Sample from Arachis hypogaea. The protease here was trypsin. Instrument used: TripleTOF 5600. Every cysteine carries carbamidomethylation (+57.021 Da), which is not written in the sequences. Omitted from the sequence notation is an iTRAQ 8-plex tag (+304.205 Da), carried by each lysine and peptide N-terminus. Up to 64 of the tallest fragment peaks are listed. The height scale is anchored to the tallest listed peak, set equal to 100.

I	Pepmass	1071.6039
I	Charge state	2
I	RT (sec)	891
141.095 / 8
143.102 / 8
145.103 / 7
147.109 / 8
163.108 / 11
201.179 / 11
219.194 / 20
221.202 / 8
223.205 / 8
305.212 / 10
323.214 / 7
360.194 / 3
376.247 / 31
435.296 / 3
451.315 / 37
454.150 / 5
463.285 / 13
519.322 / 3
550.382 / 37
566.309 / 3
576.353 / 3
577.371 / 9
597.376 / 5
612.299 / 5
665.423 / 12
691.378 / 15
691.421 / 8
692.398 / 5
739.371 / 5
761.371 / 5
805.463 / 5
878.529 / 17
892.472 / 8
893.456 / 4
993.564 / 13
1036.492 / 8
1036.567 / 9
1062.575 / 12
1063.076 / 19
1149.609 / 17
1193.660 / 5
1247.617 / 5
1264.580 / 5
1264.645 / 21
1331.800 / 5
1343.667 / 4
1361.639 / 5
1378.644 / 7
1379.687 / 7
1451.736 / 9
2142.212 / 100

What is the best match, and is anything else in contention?
ASIDNSGSIDNVDVK - 99%

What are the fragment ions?
305.212 intact tag
376.247 b1
451.315 y1
463.285 b2
550.382 y2
665.423 y3
878.529 y5
892.472 b6
993.564 y6
1062.575 prec-18^2+
1063.076 prec-17^2+
1149.609 b9
1193.660 y8
1247.617 b10-17
1264.645 b10
1361.639 b11-17
1451.736 y11

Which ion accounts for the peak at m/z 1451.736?
The peak at m/z 1451.736 is assigned to y11, which represents the last 11 residues (NSGSIDNVDVK), charge 1+.

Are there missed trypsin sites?
Count: 0.

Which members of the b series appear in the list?
b1, b2, b6, b9 and b10.

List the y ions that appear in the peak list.
y1, y2, y3, y5, y6, y8 and y11.